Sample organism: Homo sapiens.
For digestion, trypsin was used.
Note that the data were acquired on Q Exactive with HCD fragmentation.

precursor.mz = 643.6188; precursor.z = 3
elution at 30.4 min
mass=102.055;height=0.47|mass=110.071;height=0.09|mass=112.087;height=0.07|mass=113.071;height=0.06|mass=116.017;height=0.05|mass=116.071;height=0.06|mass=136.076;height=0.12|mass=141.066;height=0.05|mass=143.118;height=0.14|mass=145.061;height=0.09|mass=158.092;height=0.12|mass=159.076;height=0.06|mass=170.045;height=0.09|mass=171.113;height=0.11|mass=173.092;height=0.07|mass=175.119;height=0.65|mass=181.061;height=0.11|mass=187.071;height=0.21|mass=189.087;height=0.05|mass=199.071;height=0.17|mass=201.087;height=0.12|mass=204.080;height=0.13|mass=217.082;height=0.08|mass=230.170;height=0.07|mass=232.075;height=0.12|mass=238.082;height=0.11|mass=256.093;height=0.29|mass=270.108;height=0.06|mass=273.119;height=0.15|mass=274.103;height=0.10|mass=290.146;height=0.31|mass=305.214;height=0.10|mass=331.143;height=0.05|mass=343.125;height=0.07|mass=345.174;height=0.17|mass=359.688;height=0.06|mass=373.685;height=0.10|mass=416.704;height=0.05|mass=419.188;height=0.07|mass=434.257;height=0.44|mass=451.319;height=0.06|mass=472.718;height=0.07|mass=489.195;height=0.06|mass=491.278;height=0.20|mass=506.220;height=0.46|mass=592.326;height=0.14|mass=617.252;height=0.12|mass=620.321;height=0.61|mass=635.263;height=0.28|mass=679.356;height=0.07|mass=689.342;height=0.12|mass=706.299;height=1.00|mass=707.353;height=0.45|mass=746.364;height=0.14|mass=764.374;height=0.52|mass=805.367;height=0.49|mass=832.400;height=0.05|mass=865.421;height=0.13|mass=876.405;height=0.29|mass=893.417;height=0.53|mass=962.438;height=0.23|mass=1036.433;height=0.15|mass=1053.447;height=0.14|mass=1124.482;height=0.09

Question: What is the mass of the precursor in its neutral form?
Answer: Neutral mass: 1927.835 Da; formula: (m/z − 1.00728) × 3.

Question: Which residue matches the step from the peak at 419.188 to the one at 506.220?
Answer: Observed difference: 87.032. Matching residue: serine (S). Residue mass: 87.032.

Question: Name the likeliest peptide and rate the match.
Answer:
  (+304.21)-EGESGEC(+57.02)AVAESEDR, 99%

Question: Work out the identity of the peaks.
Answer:
175.119,y1
290.146,y2
419.188,y3
506.220,y4
635.263,y5
706.299,y6
805.367,y7
876.405,y8
1036.433,y9
434.257,b1
491.278,b2
620.321,b3
707.353,b4
764.374,b5
893.417,b6
1053.447,b7
1124.482,b8
158.092,y1-NH3
273.119,y2-NH3
489.195,y4-NH3
617.252,y5-H2O
689.342,b4-H2O
746.364,b5-H2O
592.326,a3
679.356,a4
865.421,a6
143.118,AV-CO internal
145.061,SG internal
159.076,GE-CO internal
171.113,AV internal
173.092,AE-CO internal
187.071,GE internal
189.087,ES-CO internal
199.071,ES-H2O internal
201.087,AE internal
204.080,C(+57.02)A-CO internal
217.082,ES internal
232.075,C(+57.02)A internal
256.093,GES-H2O internal
274.103,GES internal
331.143,C(+57.02)AV internal
102.055,imm(E)
112.087,imm(R-NH3)
305.214,tag ion

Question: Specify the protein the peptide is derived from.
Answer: Biorientation of chromosomes in cell division protein 1-like 1 (BOD1L1, Q8NFC6), residues 1612 to 1626.

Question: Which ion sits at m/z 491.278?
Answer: m/z 491.278 is labelled b2, which refers to the first 2 residues (EG), charge 1+.

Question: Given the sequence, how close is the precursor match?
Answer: The calculated m/z equals 643.6203; accordingly, the error equals -2.3 ppm.

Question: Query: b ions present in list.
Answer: b1, b2, b3, b4, b5, b6, b7 and b8.